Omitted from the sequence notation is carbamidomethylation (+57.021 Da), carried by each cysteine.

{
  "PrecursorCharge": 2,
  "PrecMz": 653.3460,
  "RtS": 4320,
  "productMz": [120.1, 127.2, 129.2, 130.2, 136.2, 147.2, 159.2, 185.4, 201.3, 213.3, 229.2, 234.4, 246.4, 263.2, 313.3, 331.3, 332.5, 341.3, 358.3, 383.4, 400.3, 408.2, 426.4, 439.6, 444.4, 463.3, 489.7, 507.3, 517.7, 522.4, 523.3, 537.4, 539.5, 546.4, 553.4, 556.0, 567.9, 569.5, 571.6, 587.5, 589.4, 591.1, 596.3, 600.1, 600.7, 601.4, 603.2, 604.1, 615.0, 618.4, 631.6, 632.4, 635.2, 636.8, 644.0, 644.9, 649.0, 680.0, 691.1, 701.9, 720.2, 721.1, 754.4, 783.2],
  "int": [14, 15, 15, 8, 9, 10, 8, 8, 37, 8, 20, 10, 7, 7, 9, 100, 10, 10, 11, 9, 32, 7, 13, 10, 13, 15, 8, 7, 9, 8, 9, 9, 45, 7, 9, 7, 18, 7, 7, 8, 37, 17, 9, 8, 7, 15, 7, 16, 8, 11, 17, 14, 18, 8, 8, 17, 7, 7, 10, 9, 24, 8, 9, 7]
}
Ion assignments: 147.2 [y1], 234.4 [y2], 331.3 [y3], 444.4 [y4], 539.5 [y8^2], 229.2 [b2], 400.3 [b3], 129.2 [y1-18], 313.3 [y3-18], 426.4 [y4-18], 383.4 [b3-17], 569.5 [b4-17], 201.3 [a2], 120.1 [imm(F)], 159.2 [imm(W)]
Suggested sequence: DIK(+43.01)WEFIPSK, probability 90%
Theoretical neutral mass: 1304.6765 Da; Error: +0.7 ppm; Matched intensity: 39%; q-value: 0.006; Residues whose order the peaks leave open: D1-I2, W4-F6

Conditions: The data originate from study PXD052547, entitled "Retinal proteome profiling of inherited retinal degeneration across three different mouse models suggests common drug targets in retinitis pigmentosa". Sample origin: Mus musculus. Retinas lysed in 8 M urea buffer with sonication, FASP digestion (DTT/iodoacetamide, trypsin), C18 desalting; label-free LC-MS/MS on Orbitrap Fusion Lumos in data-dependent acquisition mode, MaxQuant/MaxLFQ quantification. Sample conditions: material: retina; genotype: RhoP23H/WT heterozygous; health: retinitis pigmentosa model (autosomal dominant). Enzyme used for proteolysis: trypsin. Note that the data were acquired on Orbitrap Fusion Lumos with HCD fragmentation. Fragment masses are of low resolution, good to about 0.5 m/z.